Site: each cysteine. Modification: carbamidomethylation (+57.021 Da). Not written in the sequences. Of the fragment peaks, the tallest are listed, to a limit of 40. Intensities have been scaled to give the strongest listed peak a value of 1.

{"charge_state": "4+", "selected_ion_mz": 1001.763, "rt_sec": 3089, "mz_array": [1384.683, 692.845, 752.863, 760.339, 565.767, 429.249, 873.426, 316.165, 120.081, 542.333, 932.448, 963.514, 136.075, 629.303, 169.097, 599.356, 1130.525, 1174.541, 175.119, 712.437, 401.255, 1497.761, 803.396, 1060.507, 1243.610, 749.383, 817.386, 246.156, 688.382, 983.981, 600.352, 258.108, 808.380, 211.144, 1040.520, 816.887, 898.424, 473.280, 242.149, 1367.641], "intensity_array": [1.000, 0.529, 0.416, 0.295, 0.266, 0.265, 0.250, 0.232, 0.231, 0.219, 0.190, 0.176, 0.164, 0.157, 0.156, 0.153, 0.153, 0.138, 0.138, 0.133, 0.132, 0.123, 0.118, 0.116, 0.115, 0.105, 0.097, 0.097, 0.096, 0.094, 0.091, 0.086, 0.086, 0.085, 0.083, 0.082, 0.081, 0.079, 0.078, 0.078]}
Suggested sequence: RNSEAAMLQELNFGAYLGLPAFLLPLNQEDNTNLAR (almost certain, 99%)
Monoisotopic mass: 4003.0262 Da; Bond coverage: 19 of 35; Protein match: Protein arginine N-methyltransferase 5 (PRMT5, O14744); Residues: 101-136; Species: Homo sapiens; Precursor neutral mass: 4003.023 Da
Peaks accounted for:
1384.683 → y12+
692.845 → y12++
752.863 → b13++
760.339 → b7+
565.767 → b10++
429.249 → int(LPAF)
873.426 → b8+
316.165 → int(PAF)
120.081 → imm. F
542.333 → int(PAFLL)
932.448 → y8+
963.514 → y17++
136.075 → imm. Y
629.303 → b6+
169.097 → int(PA)
1130.525 → b10+
1174.541 → y10+
175.119 → y1+
1497.761 → y13+
803.396 → y7+
1060.507 → y9+
1243.610 → b11+
749.383 → y13++
817.386 → b15++ iso1
246.156 → y2+
688.382 → y6+
258.108 → int(QE)
808.380 → b15-NH3++
211.144 → int(LP)
816.887 → b15++
898.424 → b16++
473.280 → y4+
242.149 → int(LQ)
1367.641 → y12-NH3+

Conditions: The material is from Homo sapiens. The sample: strain: HEK293; material: cells; extract: anti-FLAG immunoprecipitate; treatment: siRNA targeting FIH. Proteins were proteolysed with trypsin. How were the ions fragmented? By HCD.